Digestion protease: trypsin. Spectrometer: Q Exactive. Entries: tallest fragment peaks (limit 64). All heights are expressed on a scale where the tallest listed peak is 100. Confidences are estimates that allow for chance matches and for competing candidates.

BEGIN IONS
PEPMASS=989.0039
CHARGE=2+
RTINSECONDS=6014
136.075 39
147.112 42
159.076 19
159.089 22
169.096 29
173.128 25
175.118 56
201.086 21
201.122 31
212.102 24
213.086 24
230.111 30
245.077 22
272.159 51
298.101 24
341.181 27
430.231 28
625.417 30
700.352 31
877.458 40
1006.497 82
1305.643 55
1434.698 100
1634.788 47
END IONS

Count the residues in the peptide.
Number of residues: 19.

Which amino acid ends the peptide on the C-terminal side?
K (lysine).

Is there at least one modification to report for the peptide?
Modifications to report: none.

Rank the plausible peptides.
SAIASLEAEVETTQATLDK
Estimated probability: 0.99

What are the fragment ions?
- 147.112: y1+
- 159.076: b2+
- 173.128: int(SL-CO)
- 201.086: int(EA)
- 201.122: int(SL)
- 212.102: int(TQ-H2O)
- 230.111: int(TQ)
- 272.159: b3+
- 430.231: b5+
- 877.458: y8+
- 1006.497: y9+
- 1305.643: y12+
- 1434.698: y13+
- 1634.788: y15+